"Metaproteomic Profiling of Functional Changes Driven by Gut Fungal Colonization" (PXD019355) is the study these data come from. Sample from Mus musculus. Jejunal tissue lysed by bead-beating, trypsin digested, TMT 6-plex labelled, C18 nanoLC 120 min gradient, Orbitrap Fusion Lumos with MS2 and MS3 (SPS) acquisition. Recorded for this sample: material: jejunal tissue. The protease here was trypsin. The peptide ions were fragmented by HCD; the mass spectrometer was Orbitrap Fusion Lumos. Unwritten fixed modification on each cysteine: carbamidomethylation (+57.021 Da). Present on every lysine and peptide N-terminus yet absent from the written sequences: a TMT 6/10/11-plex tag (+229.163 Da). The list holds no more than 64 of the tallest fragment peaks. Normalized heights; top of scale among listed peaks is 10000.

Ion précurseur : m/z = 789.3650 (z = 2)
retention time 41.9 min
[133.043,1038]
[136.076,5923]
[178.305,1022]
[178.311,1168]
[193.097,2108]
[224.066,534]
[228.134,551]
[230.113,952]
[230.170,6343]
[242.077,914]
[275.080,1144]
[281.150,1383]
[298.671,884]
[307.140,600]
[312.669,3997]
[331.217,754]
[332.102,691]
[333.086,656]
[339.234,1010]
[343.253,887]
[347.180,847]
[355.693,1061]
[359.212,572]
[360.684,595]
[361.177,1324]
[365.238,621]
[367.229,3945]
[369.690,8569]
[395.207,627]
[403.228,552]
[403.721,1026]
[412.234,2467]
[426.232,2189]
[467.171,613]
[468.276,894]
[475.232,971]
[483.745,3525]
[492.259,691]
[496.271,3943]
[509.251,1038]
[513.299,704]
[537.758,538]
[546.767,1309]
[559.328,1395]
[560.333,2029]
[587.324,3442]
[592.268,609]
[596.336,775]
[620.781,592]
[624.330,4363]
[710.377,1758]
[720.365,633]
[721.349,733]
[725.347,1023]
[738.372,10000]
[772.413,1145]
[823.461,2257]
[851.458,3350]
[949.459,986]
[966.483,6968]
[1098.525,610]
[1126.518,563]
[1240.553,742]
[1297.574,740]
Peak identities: 281.150 -> y2, 367.229 -> b1, 496.271 -> b2, 624.330 -> b3, 738.372 -> b4, 851.458 -> b5, 966.483 -> b6, 483.745 -> b6²⁺, 1126.518 -> b7, 592.268 -> b8²⁺, 1240.553 -> b9, 620.781 -> b9²⁺, 1297.574 -> b10, 720.365 -> b4-H2O, 721.349 -> b4-NH3, 949.459 -> b6-NH3, 475.232 -> b6-NH3²⁺, 339.234 -> a1, 468.276 -> a2, 596.336 -> a3, 710.377 -> a4, 823.461 -> a5, 1098.525 -> a7, 228.134 -> internal NI, 275.080 -> internal CGG, 332.102 -> internal CGGG, 333.086 -> internal DCG, 133.043 -> imm C(cam), 136.076 -> imm Y, 230.170 -> tag ion
Best candidate: HEQNIDCGGGYV
Est. probability: 99%
PTMs: only the fixed ones
Chemical formula: C63[13C]4H101N18[15N]O23S
Calculated monoisotopic mass: 1576.7143 Da
Cleavages seen: 10 of 11
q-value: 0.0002
Organism: Mus musculus
Cleavage: one end was not made by the enzyme